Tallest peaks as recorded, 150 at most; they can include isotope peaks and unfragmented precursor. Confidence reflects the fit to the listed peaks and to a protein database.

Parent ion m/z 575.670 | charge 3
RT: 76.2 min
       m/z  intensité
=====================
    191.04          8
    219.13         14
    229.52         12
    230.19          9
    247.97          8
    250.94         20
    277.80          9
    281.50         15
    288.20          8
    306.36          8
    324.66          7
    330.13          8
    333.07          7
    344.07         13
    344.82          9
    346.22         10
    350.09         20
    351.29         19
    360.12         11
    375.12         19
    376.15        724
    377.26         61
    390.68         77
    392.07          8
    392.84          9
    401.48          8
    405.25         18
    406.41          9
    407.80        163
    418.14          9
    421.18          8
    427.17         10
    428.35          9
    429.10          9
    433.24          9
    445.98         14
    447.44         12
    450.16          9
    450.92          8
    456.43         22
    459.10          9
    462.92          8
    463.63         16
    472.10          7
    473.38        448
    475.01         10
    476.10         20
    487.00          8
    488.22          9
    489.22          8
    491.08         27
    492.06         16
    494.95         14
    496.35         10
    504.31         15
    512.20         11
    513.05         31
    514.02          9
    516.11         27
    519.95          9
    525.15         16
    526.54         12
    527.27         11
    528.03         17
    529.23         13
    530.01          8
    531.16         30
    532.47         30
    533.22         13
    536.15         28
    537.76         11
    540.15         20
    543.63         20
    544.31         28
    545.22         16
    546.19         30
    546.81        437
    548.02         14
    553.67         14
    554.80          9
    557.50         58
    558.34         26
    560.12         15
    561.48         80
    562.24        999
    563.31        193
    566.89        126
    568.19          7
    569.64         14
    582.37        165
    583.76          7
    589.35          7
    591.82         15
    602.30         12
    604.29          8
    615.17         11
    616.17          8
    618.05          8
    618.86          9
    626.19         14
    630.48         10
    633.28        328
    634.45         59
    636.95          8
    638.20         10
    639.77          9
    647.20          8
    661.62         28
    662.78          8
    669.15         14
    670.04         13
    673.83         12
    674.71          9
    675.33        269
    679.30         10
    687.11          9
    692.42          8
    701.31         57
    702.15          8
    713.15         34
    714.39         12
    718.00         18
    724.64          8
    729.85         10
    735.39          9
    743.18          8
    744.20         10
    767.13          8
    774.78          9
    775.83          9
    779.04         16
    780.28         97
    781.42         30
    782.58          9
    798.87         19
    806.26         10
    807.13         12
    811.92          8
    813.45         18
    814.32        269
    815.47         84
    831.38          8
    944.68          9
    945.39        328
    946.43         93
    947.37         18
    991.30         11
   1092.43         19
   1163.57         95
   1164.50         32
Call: (+229.16)-NFPLLMFAWK(+229.16)
Match confidence: firm, 99%
Runners-up: none close
PTMs: a TMT 6/10/11-plex tag on the N-terminus and a TMT 6/10/11-plex tag on K10; Formula: C80[13C]8H131N15[15N]2O16S; Monoisotopic mass: 1723.9890 Da; Explained intensity: 74%; Bond coverage: 7 of 9; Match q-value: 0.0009; Protein: Retinal dehydrogenase 2 (ALDH1A2, O94788); Position in protein: 187-196; Taxon: Homo sapiens
Identified fragments: {"562.24": "y2", "376.15": "y1", "473.38": "b6²⁺", "546.81": "b7²⁺", "945.39": "b6", "633.28": "y3", "675.33": "b9²⁺", "814.32": "b5", "563.31": "y2+i", "582.37": "b8²⁺", "407.80": "b5²⁺", "780.28": "y4", "1163.57": "b8", "946.43": "b6+i", "815.47": "b5+i", "390.68": "y4²⁺", "377.26": "y1+i", "634.45": "y3+i", "701.31": "b4", "1164.50": "b8+i", "781.42": "y4+i", "544.31": "y2-H2O", "491.08": "b2", "456.43": "y5²⁺", "702.15": "b4+i"}

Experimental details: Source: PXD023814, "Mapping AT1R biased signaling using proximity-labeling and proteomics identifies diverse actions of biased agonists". Sample species: Homo sapiens. The proteins had been digested by trypsin. Fragmentation used: CID. Fragments were measured at unit resolution, so match them within 0.5 m/z.